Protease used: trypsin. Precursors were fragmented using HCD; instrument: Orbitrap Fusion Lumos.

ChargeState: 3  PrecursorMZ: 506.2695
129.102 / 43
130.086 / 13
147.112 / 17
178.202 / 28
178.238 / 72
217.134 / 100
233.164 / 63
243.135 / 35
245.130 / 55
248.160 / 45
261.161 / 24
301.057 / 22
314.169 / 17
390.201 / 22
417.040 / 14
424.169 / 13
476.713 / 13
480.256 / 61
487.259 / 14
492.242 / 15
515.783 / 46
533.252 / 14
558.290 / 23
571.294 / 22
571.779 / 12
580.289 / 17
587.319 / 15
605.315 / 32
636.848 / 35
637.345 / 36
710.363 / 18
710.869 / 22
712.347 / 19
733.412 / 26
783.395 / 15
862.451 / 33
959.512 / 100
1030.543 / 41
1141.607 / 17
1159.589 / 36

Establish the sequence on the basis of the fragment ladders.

The precursor has m/z 506.2695 and charge 3+, which gives a neutral mass of 1515.787 Da.

From the C-terminus, the y series, with water plus one proton (19.018) as its origin:
y1 147.112: +128.094 = K
y2 248.160: +101.048 = T
y ion 605.315: +357.155 = unidentified residues
y ion 733.412: +128.097 = K
y ion 862.451: +129.039 = E
y ion 959.512: +97.061 = P
y ion 1030.543: +71.031 = A
y ion 1159.589: +129.046 = E
Between the last y ion and the whole peptide (MH+): 357.20 = unidentified residues

Beginning at a proton (1.007), read the b ions from the N-terminus:
b2 245.130: +244.123 = a gap that fits F + P, or L/I + M (order open)
b4 487.259: +242.129 = a gap that fits E + L/I, or K + N (order open)
b5 558.290: +71.031 = A

Across the two ladders, b 245.130 to the complement of y 1159.589: 113.08 = L/I

Together the steps give <244.123>LEAPEK<357.155>TK, with each open stretch written as its mass. L stands for leucine or isoleucine, which have the same mass.

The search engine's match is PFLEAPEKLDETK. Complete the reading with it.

PF weighs 244.121, for the gap of 244.123.
LDE weighs 357.154, for the gap of 357.155.
The whole peptide comes to 1515.782 Da, against 1515.787 measured.

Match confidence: 99%
Labelled peaks:
y1-H2O: 129.102
y1-NH3: 130.086
y1: 147.112
a2: 217.134
internal-FL-CO: 233.164
internal-LE: 243.135
b2: 245.130
y2: 248.160
internal-FL: 261.161
internal-LEA: 314.169
internal-FLE: 390.201
y8²⁺: 480.256
b4: 487.259
y9²⁺: 515.783
b5: 558.290
y10-H2O²⁺: 571.294
y10-NH3²⁺: 571.779
y10²⁺: 580.289
y5: 605.315
y11²⁺: 636.848
b6-H2O: 637.345
y12²⁺: 710.363
y12²⁺ isotope: 710.869
internal-PEKLDE: 712.347
y6: 733.412
y7: 862.451
y8: 959.512
y9: 1030.543
y10: 1159.589